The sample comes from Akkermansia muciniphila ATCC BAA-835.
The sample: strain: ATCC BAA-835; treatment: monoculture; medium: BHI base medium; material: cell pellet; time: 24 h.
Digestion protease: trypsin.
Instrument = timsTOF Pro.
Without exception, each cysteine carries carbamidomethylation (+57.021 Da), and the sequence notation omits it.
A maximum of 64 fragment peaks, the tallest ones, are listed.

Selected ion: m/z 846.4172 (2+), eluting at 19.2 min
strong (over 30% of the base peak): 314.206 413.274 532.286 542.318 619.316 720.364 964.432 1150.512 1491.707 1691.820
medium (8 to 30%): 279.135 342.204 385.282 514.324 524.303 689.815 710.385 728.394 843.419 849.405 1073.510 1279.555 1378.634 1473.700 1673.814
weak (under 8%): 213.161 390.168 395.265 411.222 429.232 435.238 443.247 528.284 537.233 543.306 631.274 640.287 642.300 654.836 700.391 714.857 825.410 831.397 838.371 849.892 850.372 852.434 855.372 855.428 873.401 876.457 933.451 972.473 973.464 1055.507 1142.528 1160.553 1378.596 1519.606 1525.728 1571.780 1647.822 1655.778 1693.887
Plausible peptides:
* TVLVEWDETSPRPY (confidence 99%)
Modifications: none; Molecular formula: C77H114N18O25; Bond coverage: 11 of 13; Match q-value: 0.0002; Organism: Akkermansia muciniphila; Precursor neutral mass: 1690.820 Da; Termini: one end was not made by the enzyme; Residues whose order the peaks leave open: T1-V2, P13-Y14
Marked peaks:
* 279.135 = y2+
* 435.238 = y3+
* 532.286 = y4+
* 619.316 = y5+
* 720.364 = y6+
* 849.405 = y7+
* 964.432 = y8+
* 1150.512 = y9+
* 1279.555 = y10+
* 640.287 = y10++
* 1378.634 = y11+
* 689.815 = y11++
* 1491.707 = y12+
* 314.206 = b3+
* 413.274 = b4+
* 542.318 = b5+
* 728.394 = b6+
* 843.419 = b7+
* 972.473 = b8+
* 1073.510 = b9+
* 1160.553 = b10+
* 831.397 = y7-H2O+
* 631.274 = y10-H2O++
* 1473.700 = y12-H2O+
* 395.265 = b4-H2O+
* 524.303 = b5-H2O+
* 710.385 = b6-H2O+
* 825.410 = b7-H2O+
* 1055.507 = b9-H2O+
* 1142.528 = b10-H2O+
* 385.282 = a4+
* 514.324 = a5+
* 1691.820 = prec+
* 213.161 = int. VL
* 342.204 = int. LVE